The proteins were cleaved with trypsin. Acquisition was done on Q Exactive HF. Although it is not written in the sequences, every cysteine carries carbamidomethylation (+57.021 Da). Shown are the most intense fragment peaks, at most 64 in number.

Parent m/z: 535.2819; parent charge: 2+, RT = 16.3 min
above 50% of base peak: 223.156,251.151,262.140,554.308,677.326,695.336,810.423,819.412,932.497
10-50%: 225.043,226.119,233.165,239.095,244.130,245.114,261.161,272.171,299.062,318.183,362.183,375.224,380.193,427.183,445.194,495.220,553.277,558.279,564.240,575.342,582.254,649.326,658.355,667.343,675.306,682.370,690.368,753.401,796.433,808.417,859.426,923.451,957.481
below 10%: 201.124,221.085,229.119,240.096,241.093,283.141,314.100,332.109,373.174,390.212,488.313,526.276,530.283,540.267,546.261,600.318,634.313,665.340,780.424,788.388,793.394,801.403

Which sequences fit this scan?
HLEDSLIDK 0.99

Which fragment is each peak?
251.15  b2
223.16  a2
262.14  y2
819.41  y7
695.34  b6
932.50  y8
677.33  b6-H2O
582.25  b5
495.22  b4
375.22  y3
667.34  a6
923.45  b8
564.24  b5-H2O
808.42  b7
362.18  b3-H2O
575.34  y5
244.13  y2-H2O
445.19  internal LEDS
380.19  b3
690.37  y6
245.11  y2-NH3
201.12  internal SL
801.40  y7-H2O
780.42  a7
229.12  internal ID
526.28  precursor-H2O++
488.31  y4
314.10  internal EDS-H2O
332.11  internal EDS
Apparently also in the isolation window: LFGAQPANPR [z=2] - b2 261.16, y2 272.17, b3 318.18, y5 554.31, y7 753.40, y8 810.42